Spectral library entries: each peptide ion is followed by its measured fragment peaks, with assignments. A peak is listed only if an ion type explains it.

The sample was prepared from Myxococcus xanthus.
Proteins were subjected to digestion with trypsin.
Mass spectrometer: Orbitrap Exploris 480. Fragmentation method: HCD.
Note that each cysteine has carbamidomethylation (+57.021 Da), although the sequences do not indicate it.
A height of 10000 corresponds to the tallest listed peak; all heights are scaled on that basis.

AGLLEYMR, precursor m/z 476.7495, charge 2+
267.1151 ... 186 = internal-YM-CO | 284.1967 ... 179 = internal-GLL | 289.1334 ... 369 = y2-NH3 | 295.1127 ... 137 = internal-YM | 306.1585 ... 762 = y2
327.2398 ... 458 = a4 | 355.2350 ... 267 = b4 | 356.1777 ... 458 = y5++ | 404.2043 ... 450 = y6-NH3++ | 452.1963 ... 310 = y3-NH3
468.2320 ... 141 = precursor-NH3++ | 469.2229 ... 3704 = y3 | 580.2563 ... 587 = y4-H2O | 598.2654 ... 9160 = y4 | 693.3351 ... 169 = y5-H2O
711.3492 ... 10000 = y5 | 807.4044 ... 573 = y6-NH3 | 824.4339 ... 1247 = y6 | 881.4555 ... 1946 = y7
Estimated probability: 0.99

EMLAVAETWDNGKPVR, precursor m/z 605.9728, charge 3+
260.1396 ... 481 = internal-TW-CO | 261.0903 ... 3862 = b2 | 284.1959 ... 564 = internal-LAV | 288.1342 ... 417 = internal-TW | 300.1558 ... 596 = internal-VAE
302.1361 ... 632 = internal-AET | 316.1698 ... 242 = internal-MLA | 335.7022 ... 385 = y6++ | 356.1638 ... 5425 = b3-H2O | 371.1917 ... 247 = internal-AVAE
371.2405 ... 4170 = y3 | 374.1736 ... 1127 = b3 | 393.2197 ... 400 = y7++ | 401.2061 ... 193 = internal-VAET | 403.1613 ... 244 = internal-TWD
427.2008 ... 3276 = b4-H2O | 445.2122 ... 560 = b4 | 477.7452 ... 387 = y8-NH3++ | 486.2570 ... 1257 = y8++ | 499.3343 ... 253 = y4
526.2673 ... 434 = b5-H2O | 527.7752 ... 239 = y9-H2O++ | 528.2728 ... 389 = y9-NH3++ | 536.7805 ... 3511 = y9++ | 556.3575 ... 1084 = y5
592.2946 ... 974 = y10-H2O++ | 601.3020 ... 2830 = y10++ | 627.8151 ... 1054 = y11-H2O++ | 636.8199 ... 10000 = y11++ | 653.3727 ... 284 = y6-NH3
670.4009 ... 2194 = y6 | 677.3494 ... 386 = y12-H2O++ | 677.8467 ... 417 = y12-NH3++ | 686.3543 ... 5757 = y12++ | 712.8700 ... 250 = y13-H2O++
713.3677 ... 316 = y13-H2O++ M+1 | 721.8730 ... 3772 = y13++ | 768.4020 ... 548 = y7-NH3 | 778.4158 ... 2100 = y14++ | 785.4268 ... 3169 = y7
954.4814 ... 224 = y8-NH3 | 971.5052 ... 2615 = y8 | 1055.5348 ... 319 = y9-NH3 | 1072.5521 ... 2629 = y9 | 1201.5977 ... 1432 = y10
1272.6361 ... 1393 = y11 | 1371.7039 ... 167 = y12
Estimated probability: 0.99

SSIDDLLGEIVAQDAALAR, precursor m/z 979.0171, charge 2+
270.1460 ... 725 = b3-H2O | 344.1442 ... 1329 = internal-IDD | 359.2395 ... 912 = y3 | 403.1836 ... 637 = b4 | 457.2309 ... 502 = internal-IDDL
500.1999 ... 1261 = b5-H2O | 501.3141 ... 1078 = y5 | 518.2114 ... 1092 = b5 | 603.3010 ... 627 = a6 | 613.2858 ... 2019 = b6-H2O
631.2899 ... 1310 = b6 | 744.3949 ... 2010 = y7 | 815.4409 ... 4231 = y8 | 914.5013 ... 4731 = y9 | 930.4396 ... 1066 = b9
1027.5946 ... 2847 = y10 | 1156.6377 ... 1237 = y11 | 1213.6490 ... 10000 = b12 | 1324.6401 ... 545 = b13-NH3 | 1326.7391 ... 4370 = y13
1439.8453 ... 662 = y14
Estimated probability: 0.99